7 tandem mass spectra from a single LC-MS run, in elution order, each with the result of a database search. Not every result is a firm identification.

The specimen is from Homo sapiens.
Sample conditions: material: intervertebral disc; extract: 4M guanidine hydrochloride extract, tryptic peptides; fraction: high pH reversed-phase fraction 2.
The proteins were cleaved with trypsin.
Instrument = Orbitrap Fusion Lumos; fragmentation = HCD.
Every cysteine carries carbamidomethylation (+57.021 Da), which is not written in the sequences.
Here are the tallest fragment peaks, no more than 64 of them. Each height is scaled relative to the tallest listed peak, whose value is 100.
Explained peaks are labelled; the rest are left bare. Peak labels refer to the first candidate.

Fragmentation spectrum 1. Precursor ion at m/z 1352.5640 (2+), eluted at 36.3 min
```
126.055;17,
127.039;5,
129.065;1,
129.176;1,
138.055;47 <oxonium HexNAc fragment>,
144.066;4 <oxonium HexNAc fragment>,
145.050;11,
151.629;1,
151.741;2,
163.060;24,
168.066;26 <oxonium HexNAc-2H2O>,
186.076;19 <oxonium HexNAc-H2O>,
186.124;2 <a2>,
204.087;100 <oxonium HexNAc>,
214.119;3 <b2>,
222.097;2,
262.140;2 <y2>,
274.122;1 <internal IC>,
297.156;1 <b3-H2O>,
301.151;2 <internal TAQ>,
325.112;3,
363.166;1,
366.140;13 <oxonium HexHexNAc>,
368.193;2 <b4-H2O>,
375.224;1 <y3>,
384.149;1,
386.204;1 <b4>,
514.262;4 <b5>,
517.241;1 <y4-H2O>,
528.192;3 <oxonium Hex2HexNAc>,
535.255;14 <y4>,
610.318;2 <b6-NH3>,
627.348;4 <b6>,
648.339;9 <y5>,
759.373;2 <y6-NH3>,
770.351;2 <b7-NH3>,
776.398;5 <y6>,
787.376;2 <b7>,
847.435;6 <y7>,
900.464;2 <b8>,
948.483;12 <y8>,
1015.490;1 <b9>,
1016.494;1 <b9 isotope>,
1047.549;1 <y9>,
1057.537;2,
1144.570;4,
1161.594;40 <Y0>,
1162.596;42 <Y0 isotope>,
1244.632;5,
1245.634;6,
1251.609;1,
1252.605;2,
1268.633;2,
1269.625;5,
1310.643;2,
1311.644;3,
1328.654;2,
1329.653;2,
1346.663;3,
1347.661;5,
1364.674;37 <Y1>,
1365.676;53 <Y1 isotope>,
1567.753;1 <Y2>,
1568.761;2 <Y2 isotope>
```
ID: N[+1540.5285]VTAQICIDK at M+2
Estimated confidence: 0.90
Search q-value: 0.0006

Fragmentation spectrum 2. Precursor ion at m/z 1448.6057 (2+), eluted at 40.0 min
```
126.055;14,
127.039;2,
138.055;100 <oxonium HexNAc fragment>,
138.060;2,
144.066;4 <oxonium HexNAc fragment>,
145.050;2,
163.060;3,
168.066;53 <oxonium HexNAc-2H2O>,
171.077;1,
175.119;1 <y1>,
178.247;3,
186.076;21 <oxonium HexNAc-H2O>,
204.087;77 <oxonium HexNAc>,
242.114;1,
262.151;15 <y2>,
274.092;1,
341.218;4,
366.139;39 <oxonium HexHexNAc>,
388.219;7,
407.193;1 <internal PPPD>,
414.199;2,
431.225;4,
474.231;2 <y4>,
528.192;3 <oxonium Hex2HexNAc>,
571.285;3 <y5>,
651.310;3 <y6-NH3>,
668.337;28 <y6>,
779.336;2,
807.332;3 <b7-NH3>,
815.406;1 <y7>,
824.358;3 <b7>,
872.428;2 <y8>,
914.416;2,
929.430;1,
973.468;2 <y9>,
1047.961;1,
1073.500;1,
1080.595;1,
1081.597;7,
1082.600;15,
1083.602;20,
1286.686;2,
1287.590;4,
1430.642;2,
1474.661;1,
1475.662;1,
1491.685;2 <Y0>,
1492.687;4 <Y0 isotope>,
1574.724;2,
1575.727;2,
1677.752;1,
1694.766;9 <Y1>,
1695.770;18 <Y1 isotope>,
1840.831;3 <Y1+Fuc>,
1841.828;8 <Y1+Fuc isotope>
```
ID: FEN[+1403.5073]QTGFPPPDSR at M+1
Estimated confidence: 0.90
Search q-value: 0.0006

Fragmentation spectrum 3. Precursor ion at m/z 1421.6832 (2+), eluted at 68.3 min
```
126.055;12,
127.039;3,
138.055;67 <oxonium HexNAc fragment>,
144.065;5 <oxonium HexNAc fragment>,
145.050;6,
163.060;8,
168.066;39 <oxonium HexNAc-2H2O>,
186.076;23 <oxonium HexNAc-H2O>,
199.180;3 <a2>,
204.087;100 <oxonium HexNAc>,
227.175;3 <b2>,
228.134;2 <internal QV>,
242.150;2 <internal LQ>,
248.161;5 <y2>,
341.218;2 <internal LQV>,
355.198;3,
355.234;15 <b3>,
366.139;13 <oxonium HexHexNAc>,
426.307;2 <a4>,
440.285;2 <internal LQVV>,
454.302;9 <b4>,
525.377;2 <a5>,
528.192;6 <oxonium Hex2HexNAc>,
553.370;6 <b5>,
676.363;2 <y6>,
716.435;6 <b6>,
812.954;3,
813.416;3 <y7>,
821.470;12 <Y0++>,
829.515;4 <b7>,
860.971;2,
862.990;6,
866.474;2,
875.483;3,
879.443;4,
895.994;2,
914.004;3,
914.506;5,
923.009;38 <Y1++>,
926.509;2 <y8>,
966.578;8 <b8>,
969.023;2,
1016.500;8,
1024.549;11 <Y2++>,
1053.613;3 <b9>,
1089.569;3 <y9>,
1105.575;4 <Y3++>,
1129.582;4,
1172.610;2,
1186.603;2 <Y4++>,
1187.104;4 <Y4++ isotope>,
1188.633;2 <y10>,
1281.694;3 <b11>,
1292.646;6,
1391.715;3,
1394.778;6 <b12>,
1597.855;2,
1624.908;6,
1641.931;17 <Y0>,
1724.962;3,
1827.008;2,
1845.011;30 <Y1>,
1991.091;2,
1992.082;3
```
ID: LLQVVYLHSNN[+1200.4280]ITK
Estimated confidence: 0.90
Mass error: -0.4 ppm | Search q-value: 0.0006

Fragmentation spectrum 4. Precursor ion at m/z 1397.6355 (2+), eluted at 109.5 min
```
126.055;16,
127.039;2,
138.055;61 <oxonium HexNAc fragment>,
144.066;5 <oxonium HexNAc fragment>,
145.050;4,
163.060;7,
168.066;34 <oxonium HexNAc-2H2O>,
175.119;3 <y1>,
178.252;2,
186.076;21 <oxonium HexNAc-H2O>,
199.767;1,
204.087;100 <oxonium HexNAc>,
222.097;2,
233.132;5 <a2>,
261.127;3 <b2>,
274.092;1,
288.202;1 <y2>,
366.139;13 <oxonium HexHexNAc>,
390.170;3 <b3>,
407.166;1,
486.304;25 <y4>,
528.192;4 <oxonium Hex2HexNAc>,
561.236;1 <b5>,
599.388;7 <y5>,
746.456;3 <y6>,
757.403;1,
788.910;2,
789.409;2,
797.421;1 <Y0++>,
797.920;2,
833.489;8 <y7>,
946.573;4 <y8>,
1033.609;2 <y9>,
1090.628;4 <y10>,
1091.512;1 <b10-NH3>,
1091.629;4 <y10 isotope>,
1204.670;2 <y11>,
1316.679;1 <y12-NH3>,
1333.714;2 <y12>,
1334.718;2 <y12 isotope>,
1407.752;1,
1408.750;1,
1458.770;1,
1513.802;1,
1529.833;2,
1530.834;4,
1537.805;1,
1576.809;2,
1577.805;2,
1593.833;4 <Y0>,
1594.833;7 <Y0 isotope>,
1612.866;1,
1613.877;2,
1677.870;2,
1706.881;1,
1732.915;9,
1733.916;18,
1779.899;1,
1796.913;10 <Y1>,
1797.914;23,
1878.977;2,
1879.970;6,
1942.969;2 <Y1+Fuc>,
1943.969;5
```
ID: M[+15.9949]IEN[+1200.4280]GSLSFLPTLR
Estimated confidence: 0.90
Mass error: +1.9 ppm | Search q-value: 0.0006

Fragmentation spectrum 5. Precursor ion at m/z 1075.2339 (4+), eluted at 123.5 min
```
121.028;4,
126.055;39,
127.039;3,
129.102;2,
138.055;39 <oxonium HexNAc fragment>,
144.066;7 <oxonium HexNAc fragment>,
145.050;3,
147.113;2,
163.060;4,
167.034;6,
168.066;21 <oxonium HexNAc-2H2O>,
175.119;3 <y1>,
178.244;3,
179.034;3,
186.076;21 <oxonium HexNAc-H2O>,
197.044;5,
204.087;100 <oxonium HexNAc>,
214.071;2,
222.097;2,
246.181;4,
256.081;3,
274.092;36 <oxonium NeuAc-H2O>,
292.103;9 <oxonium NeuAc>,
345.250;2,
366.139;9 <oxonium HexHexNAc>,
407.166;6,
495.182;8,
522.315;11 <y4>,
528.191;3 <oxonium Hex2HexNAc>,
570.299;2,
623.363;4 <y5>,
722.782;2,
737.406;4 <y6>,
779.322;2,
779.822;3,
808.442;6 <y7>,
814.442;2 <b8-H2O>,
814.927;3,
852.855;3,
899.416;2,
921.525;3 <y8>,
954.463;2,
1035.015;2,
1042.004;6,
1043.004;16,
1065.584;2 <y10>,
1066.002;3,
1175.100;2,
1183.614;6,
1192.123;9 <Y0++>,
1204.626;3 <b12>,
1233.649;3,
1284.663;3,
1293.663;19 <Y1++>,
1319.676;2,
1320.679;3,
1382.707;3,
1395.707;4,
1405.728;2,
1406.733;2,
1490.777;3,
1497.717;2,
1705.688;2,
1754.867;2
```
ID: LGLSFNSISAVDN[+1913.6770]GSLANTPHLR at M+1
Estimated confidence: 0.90
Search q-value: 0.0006

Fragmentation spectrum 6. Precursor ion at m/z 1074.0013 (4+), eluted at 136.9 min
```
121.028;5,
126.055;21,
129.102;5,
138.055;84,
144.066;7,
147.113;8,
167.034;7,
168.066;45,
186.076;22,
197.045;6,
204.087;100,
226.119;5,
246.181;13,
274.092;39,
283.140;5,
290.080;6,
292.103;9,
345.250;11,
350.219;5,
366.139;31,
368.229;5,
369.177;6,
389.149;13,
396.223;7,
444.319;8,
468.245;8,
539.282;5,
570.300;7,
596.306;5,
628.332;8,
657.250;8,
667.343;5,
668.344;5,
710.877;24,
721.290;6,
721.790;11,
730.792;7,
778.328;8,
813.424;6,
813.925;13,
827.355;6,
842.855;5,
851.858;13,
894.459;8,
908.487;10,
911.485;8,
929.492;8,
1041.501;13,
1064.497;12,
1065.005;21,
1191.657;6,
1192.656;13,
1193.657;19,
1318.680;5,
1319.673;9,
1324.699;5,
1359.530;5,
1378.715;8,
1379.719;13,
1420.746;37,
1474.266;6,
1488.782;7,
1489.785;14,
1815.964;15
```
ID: unassigned

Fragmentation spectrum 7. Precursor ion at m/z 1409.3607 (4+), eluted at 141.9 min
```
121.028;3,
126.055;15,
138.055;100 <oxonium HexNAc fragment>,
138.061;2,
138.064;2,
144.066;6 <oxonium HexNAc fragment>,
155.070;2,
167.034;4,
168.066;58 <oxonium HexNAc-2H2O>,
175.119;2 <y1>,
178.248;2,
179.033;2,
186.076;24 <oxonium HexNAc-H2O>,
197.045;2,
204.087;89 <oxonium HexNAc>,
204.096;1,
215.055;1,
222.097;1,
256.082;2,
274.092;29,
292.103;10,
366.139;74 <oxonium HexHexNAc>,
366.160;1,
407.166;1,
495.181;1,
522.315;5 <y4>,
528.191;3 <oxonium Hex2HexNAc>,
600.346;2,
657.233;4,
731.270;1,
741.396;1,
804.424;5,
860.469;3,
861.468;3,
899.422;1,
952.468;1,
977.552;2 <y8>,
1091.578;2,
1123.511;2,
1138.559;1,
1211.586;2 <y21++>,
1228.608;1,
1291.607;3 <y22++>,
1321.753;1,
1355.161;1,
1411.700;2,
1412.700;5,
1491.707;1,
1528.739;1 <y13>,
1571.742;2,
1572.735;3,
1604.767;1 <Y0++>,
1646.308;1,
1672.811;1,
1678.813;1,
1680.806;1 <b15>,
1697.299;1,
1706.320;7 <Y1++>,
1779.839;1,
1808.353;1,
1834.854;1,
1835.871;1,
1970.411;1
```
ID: INGTQICPNDLVAFHDFSSDLENVPHLR carrying about 2426 Da of N-glycan of unsettled composition
Estimated confidence: 0.90